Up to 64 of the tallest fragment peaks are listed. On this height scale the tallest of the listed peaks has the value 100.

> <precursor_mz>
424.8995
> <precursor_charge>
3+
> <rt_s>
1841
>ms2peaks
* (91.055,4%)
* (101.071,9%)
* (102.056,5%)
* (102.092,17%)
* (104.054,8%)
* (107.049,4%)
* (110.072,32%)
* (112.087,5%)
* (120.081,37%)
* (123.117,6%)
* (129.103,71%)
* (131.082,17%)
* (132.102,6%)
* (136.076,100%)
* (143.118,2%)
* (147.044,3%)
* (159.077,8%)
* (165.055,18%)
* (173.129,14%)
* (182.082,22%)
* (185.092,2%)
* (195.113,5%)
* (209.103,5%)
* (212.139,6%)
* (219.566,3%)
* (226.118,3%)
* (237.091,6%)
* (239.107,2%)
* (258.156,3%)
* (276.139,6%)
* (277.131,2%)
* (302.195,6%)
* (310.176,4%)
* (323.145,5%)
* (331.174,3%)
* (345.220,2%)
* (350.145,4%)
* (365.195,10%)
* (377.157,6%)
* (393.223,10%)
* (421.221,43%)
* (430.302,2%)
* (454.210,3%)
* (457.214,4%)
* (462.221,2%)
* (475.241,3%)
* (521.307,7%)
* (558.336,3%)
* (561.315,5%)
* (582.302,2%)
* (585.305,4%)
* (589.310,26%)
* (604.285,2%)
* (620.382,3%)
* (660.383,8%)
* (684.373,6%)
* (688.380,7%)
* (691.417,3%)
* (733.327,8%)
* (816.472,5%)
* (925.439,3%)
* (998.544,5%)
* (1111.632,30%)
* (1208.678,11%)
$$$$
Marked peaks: 182.082 y1 +Y; 310.176 y2 +K; 457.214 y3 +M(ox); 585.305 y4 +K; 684.373 y5 +V; 258.156 b2 +RT; 421.221 b3 +Y; 589.310 b5 +PA; 688.380 b6 +V; 816.472 b7 +K; 521.307 y4-CH4SO; 620.382 y5-CH4SO; 691.417 y6-CH4SO; 393.223 a3; 561.315 a5; 660.383 a6; 104.054 Imm-M; 112.087 Imm-R-NH3; 136.076 Imm-Y
Candidate sequences:
* RTYPAVKM(ox)KY (prob. 0.99)
Modified residues: oxidation on M8
Chemical formula: C58H93N15O15S
Calculated mass: 1271.6696 Da
Error: +5.5 ppm
Explained intensity: 40%
Cleavages seen: 7 of 9
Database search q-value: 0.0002
Protein: General transcription factor IIH subunit 1 (GTF2H1, P32780)
Protein's organism: Homo sapiens
Observed mass: 1271.677 Da

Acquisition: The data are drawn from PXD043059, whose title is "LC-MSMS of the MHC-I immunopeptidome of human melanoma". The sample comes from Homo sapiens. Conditions of this sample: extract: MHC class I immunoprecipitated peptides. Peptides analyzed as is, no protease digest. Spectra from orbitrap.